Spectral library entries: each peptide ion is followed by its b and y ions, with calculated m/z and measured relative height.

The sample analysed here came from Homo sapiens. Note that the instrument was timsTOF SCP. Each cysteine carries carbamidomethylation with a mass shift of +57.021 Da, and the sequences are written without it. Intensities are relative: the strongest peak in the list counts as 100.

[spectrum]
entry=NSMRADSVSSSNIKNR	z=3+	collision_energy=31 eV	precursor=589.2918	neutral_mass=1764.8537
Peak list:
202.08 16 <b2>
265.67 21 <y4²⁺>
289.16 68 <y2>
322.70 37 <y5²⁺>
333.12 16 <b3>
338.15 7 <b6²⁺>
366.21 28 <y6²⁺>
381.66 16 <b7²⁺>
409.73 40 <y7²⁺>
417.26 42 <y3>
453.24 47 <y8²⁺>
474.71 23 <b9²⁺>
489.22 35 <b4>
502.78 19 <y9²⁺>
530.34 83 <y4>
546.29 26 <y10²⁺>
560.26 22 <b5>
603.81 15 <y11²⁺>
618.77 21 <b12²⁺>
639.33 34 <y12²⁺>
644.38 70 <y5>
675.29 74 <b6>
675.31 43 <b13²⁺>
717.38 13 <y13²⁺>
731.42 76 <y6>
739.36 14 <b14²⁺>
762.32 100 <b7>
782.90 21 <y14²⁺>
818.45 26 <y7>
826.41 22 <y15²⁺>
861.39 78 <b8>
905.48 63 <y8>
948.42 24 <b9>
1004.55 4 <y9>
1035.45 7 <b10>
1122.48 9 <b11>
1236.53 7 <b12>

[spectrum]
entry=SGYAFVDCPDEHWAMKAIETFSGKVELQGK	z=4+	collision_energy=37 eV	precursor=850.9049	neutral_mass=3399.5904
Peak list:
308.12 100 <b3>
332.19 10 <y3>
379.16 36 <b4>
445.28 21 <y4>
526.23 15 <b5>
574.32 28 <y5>
597.33 29 <y11²⁺>
625.30 24 <b6>
661.85 62 <y12²⁺>
673.39 12 <y6>
740.33 19 <b7>
801.48 17 <y7>
817.96 29 <y15²⁺>
858.50 40 <y8>
1092.60 4 <y10>
1193.65 22 <y11>
1322.70 4 <y12>

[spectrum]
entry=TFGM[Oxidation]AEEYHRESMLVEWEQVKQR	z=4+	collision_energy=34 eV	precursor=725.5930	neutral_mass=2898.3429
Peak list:
249.12 91 <b2>
303.18 26 <y2>
306.14 83 <b3>
394.22 68 <y6²⁺>
431.27 48 <y3>
487.26 100 <y7²⁺>
530.34 48 <y4>
551.79 50 <y8²⁺>
658.40 83 <y5>
787.44 72 <y6>
899.40 81 <b15²⁺>
973.52 57 <y7>
1102.56 51 <y8>
1201.63 28 <y9>

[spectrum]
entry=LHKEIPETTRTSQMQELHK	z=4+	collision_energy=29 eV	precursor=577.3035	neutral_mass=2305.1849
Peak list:
251.15 84 <b2>
284.17 36 <y2>
327.68 100 <y5²⁺>
424.24 62 <b7²⁺>
474.76 55 <b8²⁺>
508.29 71 <b4>
526.30 74 <y4>
621.37 50 <b5>
629.32 60 <y10²⁺>
653.86 57 <b11²⁺>
654.36 35 <y5>
679.85 62 <y11²⁺>
697.38 75 <b12²⁺>
730.37 90 <y12²⁺>
785.40 39 <y6>
794.89 92 <y13²⁺>
913.46 31 <y7>
964.48 39 <y16²⁺>

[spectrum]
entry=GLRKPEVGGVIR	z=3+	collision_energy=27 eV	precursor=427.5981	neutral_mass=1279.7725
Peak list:
276.68 15 <b5²⁺>
288.20 8 <y2>
327.21 39 <b3>
341.21 5 <b6²⁺>
387.27 22 <y3>
413.74 10 <y8²⁺>
444.29 10 <y4>
447.76 10 <b9²⁺>
455.31 28 <b4>
477.79 9 <y9²⁺>
501.31 100 <y5>
552.36 11 <b5>
555.84 3 <y10²⁺>
600.38 23 <y6>
612.38 4 <y11²⁺>
681.40 14 <b6>
729.43 7 <y7>
826.48 8 <y8>
894.52 1 <b9>

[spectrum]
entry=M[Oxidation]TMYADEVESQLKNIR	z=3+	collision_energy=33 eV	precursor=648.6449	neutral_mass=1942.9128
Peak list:
249.09 43 <b2>
288.20 53 <y2>
380.13 45 <b3>
386.25 68 <y6²⁺>
402.25 48 <y3>
429.76 34 <y7²⁺>
494.28 38 <y8²⁺>
530.34 28 <y4>
543.19 44 <b4>
543.82 68 <y9²⁺>
608.34 25 <y10²⁺>
614.23 13 <b5>
643.42 29 <y5>
665.85 87 <y11²⁺>
701.37 100 <y12²⁺>
729.26 30 <b6>
771.48 7 <y6>
782.90 50 <y13²⁺>
848.42 39 <y14²⁺>
858.30 27 <b7>
858.52 27 <y7>
898.95 45 <y15²⁺>
957.37 13 <b8>
987.56 21 <y8>
1086.63 25 <y9>

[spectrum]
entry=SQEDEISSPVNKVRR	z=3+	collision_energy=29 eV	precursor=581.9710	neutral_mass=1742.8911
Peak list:
345.14 66 <b3>
478.29 48 <y8²⁺>
521.81 73 <y9²⁺>
578.35 63 <y10²⁺>
589.21 34 <b5>
700.39 45 <y12²⁺>
764.91 100 <y13²⁺>

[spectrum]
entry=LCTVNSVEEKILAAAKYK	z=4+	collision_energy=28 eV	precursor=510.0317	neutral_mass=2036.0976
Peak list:
274.12 41 <b2>
310.18 64 <y2>
438.27 38 <y3>
439.28 40 <y8²⁺>
474.24 16 <b4>
503.33 64 <y9²⁺>
509.31 29 <y4>
567.85 47 <y10²⁺>
580.35 66 <y5>
580.78 59 <b10²⁺>
588.28 58 <b5>
632.37 46 <y11²⁺>
637.33 100 <b11²⁺>
651.38 40 <y6>
681.90 69 <y12²⁺>
729.39 34 <b13²⁺>
764.47 27 <y7>
782.44 98 <y14²⁺>
831.97 48 <y15²⁺>
877.55 29 <y8>
882.50 43 <y16²⁺>

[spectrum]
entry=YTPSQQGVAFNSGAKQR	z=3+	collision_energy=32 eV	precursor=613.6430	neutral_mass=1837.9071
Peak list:
251.66 40 <y4²⁺>
265.12 22 <b2>
303.18 39 <y2>
323.69 74 <y6²⁺>
380.71 43 <y7²⁺>
431.27 47 <y3>
449.20 22 <b4>
454.24 37 <y8²⁺>
489.76 31 <y9²⁺>
502.31 51 <y4>
559.33 90 <y5>
567.80 100 <y11²⁺>
577.26 26 <b5>
631.83 28 <y12²⁺>
646.36 49 <y6>
695.86 84 <y13²⁺>
739.38 60 <y14²⁺>
760.41 54 <y7>
787.91 57 <y15²⁺>
838.43 17 <y16²⁺>
861.41 17 <b8>
907.47 26 <y8>
932.45 41 <b9>
978.51 49 <y9>
1077.58 9 <y10>
1134.60 31 <y11>
1262.66 12 <y12>

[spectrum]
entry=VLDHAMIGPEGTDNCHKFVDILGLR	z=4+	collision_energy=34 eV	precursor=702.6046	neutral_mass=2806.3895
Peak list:
288.20 41 <y2>
328.19 37 <b3>
345.22 41 <y3>
390.71 30 <b7²⁺>
458.31 32 <y4>
465.25 30 <b4>
467.74 54 <b9²⁺>
536.28 59 <b5>
571.39 37 <y5>
599.36 14 <y10²⁺>
667.32 47 <b6>
686.42 44 <y6>
736.40 72 <y12²⁺>
780.41 35 <b7>
785.49 18 <y7>
793.91 30 <y13²⁺>
837.43 100 <b8>
844.43 34 <y14²⁺>
872.94 60 <y15²⁺>
932.56 18 <y8>
937.46 33 <y16²⁺>
985.99 19 <y17²⁺>
1060.65 40 <y9>
1063.52 23 <b10>
1120.55 25 <b11>

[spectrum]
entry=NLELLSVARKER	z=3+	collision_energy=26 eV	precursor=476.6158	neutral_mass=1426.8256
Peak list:
228.13 18 <b2>
304.16 8 <y2>
357.18 30 <b3>
379.74 38 <y6²⁺>
423.25 27 <y7²⁺>
432.26 26 <y3>
479.79 27 <y8²⁺>
536.34 100 <y9²⁺>
583.34 22 <b5>
600.86 74 <y10²⁺>
657.40 36 <y11²⁺>
659.39 15 <y5>
845.50 26 <y7>
958.58 12 <y8>

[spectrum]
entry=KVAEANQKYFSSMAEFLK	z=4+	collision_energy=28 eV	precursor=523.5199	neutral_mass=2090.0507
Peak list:
260.20 22 <y2>
407.27 48 <y3>
499.29 9 <b5>
516.78 39 <b9²⁺>
536.31 46 <y4>
590.31 23 <b10²⁺>
607.34 100 <y5>
613.33 30 <b6>
738.39 48 <y6>
825.42 17 <y7>
869.48 36 <b8>
1032.55 35 <b9>

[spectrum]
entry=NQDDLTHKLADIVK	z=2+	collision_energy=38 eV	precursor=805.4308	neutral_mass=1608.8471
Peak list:
243.11 45 <b2>
358.14 48 <b3>
359.27 46 <y3>
473.16 33 <b4>
474.29 39 <y4>
545.33 59 <y5>
586.25 35 <b5>
658.41 100 <y6>
923.57 56 <y8>
952.45 35 <b8>
1024.61 19 <y9>
1065.53 7 <b9>